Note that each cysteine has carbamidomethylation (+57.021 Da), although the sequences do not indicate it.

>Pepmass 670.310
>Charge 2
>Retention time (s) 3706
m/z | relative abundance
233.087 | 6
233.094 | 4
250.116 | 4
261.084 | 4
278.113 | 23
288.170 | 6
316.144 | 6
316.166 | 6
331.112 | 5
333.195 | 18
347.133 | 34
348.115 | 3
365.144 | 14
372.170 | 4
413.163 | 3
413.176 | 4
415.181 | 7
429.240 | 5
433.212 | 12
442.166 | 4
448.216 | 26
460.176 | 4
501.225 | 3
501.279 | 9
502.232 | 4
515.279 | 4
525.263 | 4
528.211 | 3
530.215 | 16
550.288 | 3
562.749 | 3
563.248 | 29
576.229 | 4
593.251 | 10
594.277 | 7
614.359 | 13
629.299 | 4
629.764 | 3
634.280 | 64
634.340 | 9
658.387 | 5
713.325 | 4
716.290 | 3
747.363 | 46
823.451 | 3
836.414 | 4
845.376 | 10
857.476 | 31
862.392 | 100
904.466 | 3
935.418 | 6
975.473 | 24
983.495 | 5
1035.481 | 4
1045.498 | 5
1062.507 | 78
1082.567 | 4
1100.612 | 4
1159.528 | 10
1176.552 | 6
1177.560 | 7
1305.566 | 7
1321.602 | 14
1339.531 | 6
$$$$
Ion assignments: 862.392 y7; 1062.507 y9; 634.280 y5; 747.363 y6; 347.133 b3-H2O; 563.248 y4; 448.216 y3; 975.473 y8; 278.113 b2; 333.195 y2; 365.144 b3; 1159.528 y10-NH3; 593.251 b5; 415.181 internal-DIAD; 1177.560 y10 13C; 1176.552 y10; 316.166 y2-NH3; 261.084 b2-NH3; 576.229 b5-NH3; 250.116 a2; 348.115 b3-NH3
Candidates:
* YNSLDIADDWK (prob. 99%)
Mods: none
Formula: C60H86N14O21
Cleavages seen: 9 of 10

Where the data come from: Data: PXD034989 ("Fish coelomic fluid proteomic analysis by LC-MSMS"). The digest was prepared with trypsin. Mass spectrometer: timsTOF Pro.